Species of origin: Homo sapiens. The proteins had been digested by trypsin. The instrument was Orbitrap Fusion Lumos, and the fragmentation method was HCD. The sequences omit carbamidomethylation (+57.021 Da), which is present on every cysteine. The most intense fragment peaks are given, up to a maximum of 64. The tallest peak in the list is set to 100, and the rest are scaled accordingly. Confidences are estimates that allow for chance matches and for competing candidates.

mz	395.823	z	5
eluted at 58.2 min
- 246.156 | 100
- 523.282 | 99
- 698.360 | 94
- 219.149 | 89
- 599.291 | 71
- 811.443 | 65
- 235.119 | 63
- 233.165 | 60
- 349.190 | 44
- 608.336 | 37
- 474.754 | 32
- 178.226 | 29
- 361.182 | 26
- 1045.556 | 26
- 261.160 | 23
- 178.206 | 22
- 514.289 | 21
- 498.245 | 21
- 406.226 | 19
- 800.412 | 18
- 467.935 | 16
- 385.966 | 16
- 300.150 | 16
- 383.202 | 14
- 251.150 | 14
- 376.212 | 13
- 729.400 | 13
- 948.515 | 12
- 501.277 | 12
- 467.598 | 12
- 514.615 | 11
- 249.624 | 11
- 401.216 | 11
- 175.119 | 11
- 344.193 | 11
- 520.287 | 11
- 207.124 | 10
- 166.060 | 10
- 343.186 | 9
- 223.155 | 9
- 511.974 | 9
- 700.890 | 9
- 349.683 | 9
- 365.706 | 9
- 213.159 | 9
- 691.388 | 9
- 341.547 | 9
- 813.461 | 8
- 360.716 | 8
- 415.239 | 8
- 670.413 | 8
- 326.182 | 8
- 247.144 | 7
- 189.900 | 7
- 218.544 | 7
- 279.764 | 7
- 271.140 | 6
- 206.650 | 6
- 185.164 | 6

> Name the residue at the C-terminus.
Arginine, written R.

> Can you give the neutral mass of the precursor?
1974.079 Da, the result of (m/z minus 1.00728) times 5.

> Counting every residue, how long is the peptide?
Number of residues: 17.

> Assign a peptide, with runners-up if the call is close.
IFVGTK[GG]GIPHLVTHDAR (almost certain, 99%)

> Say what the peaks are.
175.119,y1
185.164,LV-28 internal
207.124,PH-28 internal
213.159,LV internal
219.149,FV-28 internal
223.155,HL-28 internal
233.165,a2
235.119,PH internal
246.156,y2
247.144,FV internal
249.624,y4^2+
251.150,HL internal
261.160,b2
300.150,y5^2+
326.182,TK[GG]-18 internal
344.193,TK[GG] internal
349.190,y9^3+
349.683,y6^2+
361.182,y3
383.202,GTK[GG]-18 internal
401.216,GTK[GG] internal
406.226,y7^2+
474.754,y8^2+
498.245,y4
520.287,y13^3+
523.282,y9^2+
599.291,y5
608.336,y11^2+
698.360,y6
729.400,y12^2+
811.443,y7
1045.556,y9